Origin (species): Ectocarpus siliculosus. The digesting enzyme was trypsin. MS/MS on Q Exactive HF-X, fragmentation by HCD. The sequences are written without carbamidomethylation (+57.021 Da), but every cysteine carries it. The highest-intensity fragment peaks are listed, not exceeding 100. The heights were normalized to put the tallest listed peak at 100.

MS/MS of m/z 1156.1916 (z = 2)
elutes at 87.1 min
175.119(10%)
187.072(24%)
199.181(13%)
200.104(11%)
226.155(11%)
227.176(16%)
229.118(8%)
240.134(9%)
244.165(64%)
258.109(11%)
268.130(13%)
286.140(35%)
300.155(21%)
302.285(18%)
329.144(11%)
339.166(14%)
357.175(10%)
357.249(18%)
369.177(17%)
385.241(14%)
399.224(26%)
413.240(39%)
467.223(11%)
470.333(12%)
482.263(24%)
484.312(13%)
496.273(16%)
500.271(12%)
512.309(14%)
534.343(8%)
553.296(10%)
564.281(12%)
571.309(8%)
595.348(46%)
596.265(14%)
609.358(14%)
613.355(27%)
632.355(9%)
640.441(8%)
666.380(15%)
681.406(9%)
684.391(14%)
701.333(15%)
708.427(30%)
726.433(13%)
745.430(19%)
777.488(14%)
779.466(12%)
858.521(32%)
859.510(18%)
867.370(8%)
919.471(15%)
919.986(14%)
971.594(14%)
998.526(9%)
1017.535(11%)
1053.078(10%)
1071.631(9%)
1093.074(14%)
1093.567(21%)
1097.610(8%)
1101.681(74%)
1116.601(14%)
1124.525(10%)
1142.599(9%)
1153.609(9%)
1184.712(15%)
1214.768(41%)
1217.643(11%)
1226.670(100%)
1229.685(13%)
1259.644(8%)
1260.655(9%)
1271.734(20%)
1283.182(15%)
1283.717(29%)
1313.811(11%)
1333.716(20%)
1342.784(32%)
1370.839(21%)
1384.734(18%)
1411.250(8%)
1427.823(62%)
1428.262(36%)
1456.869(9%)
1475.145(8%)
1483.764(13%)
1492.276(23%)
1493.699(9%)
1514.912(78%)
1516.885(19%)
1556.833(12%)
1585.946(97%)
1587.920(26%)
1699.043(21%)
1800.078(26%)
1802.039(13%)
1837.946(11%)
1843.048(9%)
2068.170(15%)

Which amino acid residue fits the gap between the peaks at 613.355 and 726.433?
The residue matching the gap of 113.078 is leucine or isoleucine (L/I), residue mass 113.084.

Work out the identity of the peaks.
a2	199.181
y2-H2O	226.155
b2	227.176
y2	244.165
int. GEV-H2O	268.130
int. GEV	286.140
int. LGE	300.155
y3	357.249
int. LGEV	399.224
b4	413.240
y4	470.333
a5	484.312
b5	512.309
b6-H2O	595.348
b6	613.355
int. PNIHAV	632.355
y6	640.441
b7-H2O	708.427
b7	726.433
y7	777.488
b8-H2O	779.466
b12	1097.610
y10	1101.681
y11	1214.768
y12	1313.811
y13	1370.839
y15	1514.912
b16-H2O	1516.885
y16	1585.946
y17	1699.043
y18	1800.078
y21-NH3	2068.170

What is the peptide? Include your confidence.
1. LLGEVTIASGGVLPNIHAVLLPK [0.99]